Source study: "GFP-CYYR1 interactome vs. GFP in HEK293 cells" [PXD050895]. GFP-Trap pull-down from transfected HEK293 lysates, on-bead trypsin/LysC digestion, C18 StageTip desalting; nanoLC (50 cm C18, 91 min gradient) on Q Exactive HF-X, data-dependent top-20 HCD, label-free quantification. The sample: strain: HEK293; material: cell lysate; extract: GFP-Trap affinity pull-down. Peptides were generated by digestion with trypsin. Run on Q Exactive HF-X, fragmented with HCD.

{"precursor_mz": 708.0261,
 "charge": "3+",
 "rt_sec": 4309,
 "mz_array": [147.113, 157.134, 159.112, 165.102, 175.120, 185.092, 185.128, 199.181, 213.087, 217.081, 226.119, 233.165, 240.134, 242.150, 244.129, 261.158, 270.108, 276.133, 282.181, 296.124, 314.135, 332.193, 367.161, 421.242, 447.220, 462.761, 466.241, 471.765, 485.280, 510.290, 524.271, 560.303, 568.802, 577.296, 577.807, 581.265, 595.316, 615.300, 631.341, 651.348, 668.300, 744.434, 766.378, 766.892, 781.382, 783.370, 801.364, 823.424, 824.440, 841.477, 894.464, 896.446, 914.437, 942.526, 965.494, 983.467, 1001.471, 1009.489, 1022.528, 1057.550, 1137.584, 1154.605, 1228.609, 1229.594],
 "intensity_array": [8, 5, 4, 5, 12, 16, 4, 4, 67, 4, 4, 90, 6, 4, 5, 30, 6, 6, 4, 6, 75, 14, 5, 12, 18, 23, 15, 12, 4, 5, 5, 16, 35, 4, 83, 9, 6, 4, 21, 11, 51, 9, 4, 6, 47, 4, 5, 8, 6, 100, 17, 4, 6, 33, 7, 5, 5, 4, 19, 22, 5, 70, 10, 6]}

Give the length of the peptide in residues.
Length: 19 residues.

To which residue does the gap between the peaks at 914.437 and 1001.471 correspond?
It works out to 87.034, which fits serine (S) (residue mass 87.032).

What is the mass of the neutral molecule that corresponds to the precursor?
2121.056 Da = 3 × (m/z − 1.00728).

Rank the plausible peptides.
EKEEVEGISVGAILSDYQR - 0.99

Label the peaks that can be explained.
175.120: y1 | 466.241: y3 | 581.265: y4 | 668.300: y5 | 781.382: y6 | 894.464: y7 | 965.494: y8 | 1022.528: y9 | 615.300: b5 | 801.364: b7 | 914.437: b8 | 1001.471: b9 | 1228.609: b12 | 240.134: b2-H2O | 185.092: b3-H2O 2+ | 896.446: b8-H2O | 983.467: b9-H2O | 226.119: int. SVG-H2O | 242.150: int. GAI | 244.129: int. SVG

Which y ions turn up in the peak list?
y1, y3, y4, y5, y6, y7, y8 and y9.

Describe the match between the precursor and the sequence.
Error in ppm: -1.2 (calculated m/z 708.0269).

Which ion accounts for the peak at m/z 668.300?
Identity of m/z 668.300: y5 - the last 5 residues (SDYQR), charge 1+.

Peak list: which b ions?
b5, b7, b8, b9 and b12.